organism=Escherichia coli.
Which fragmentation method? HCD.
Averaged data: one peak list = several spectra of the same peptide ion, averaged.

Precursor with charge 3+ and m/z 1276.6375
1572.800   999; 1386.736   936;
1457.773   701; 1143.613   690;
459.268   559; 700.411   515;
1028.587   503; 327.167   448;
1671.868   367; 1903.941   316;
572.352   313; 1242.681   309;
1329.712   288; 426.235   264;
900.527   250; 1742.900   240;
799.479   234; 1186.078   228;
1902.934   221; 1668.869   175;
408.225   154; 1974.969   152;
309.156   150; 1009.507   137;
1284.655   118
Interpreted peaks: 459.27 -> y4, 572.35 -> y5, 700.41 -> y6, 799.48 -> y7, 900.53 -> y8, 1028.59 -> y9, 1143.61 -> y10, 1242.68 -> y11, 1329.71 -> y12, 1386.74 -> y13, 1457.77 -> y14, 1572.80 -> y15, 1671.87 -> y16, 1742.90 -> y17, 1902.93 -> y18, 1009.51 -> b11, 1668.87 -> b17, 1186.08 -> b24++, 327.17 -> b4-H2O, 426.24 -> b5-H2O, 1903.94 -> y18 isotope
Hits:
  AATTVNGGTVHFKGEVVN[+0.9840]AAC[+57.0215]AVDAGSVDQTVQLGQVR [medium]
  AATTVN[+0.9840]GGTVHFKGEVVNAAC[+57.0215]AVDAGSVDQTVQLGQVR [very low]
The peaks do not settle the modification site.
Protein match: Type-1 fimbrial protein, A chain (fimA, P04128) | Taxon: Escherichia coli